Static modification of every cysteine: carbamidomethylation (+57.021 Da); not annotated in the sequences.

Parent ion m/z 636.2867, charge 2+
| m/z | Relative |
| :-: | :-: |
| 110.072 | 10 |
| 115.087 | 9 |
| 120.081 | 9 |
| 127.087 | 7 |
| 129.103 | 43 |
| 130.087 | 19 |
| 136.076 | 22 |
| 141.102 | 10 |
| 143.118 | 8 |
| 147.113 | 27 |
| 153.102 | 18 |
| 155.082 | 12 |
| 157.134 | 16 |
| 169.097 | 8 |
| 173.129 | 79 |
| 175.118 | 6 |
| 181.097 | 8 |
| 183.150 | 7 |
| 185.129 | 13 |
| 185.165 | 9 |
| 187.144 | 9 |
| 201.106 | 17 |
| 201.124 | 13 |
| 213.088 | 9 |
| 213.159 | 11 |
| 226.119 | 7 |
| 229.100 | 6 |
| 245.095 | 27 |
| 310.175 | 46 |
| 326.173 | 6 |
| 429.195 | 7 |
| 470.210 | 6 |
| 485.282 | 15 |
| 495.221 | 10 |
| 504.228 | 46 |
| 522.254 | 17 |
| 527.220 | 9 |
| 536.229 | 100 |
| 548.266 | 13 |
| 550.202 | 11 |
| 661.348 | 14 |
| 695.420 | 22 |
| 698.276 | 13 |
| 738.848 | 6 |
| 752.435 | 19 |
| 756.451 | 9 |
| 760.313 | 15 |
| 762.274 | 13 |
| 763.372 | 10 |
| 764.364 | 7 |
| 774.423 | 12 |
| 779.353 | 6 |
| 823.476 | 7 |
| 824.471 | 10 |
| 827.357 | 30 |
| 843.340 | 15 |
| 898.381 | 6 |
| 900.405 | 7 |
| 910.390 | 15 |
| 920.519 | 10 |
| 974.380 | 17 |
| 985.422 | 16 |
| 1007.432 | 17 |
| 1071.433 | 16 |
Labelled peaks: {"y1 +K": 147.113, "y2 +Y": 310.175, "y4 +PD": 522.254, "y7 +TGM(+15.99)": 827.357, "y8 +M(+15.99)": 974.380, "y9 +P": 1071.433, "y9 2+": 536.229, "b2 +SL": 201.124, "y1-H2O": 129.103, "y1-NH3": 130.087, "y8-CH4SO": 910.390, "y9-CH4SO 2+": 504.228, "y9-H2O 2+": 527.220, "a2": 173.129, "internal PM(+15.99)TGM(+15.99)": 550.202, "Y immonium": 136.076}
Shortlist:
1. SLPM(+15.99)TGM(+15.99)PDYK, firm, 99%
Modifications: oxidation on M4 and oxidation on M7 | Formula: C54H86N12O19S2 | Precursor mass error: +1.2 ppm | Bond coverage: 6 of 10 | Protein's organism: Anaerostipes caccae | Precursor neutral mass: 1270.559 Da | Order taken from the database: S1-L2, T5-M7, P8-D9

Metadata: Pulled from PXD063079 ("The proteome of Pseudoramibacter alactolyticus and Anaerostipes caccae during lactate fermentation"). Species listed for the study: Anaerostipes caccae and Pseudoramibacter alactolyticus. Sample conditions: material: cells; time: mid-exponential phase. The protease used was trypsin. Spectra from Q Exactive, fragmentation method HCD.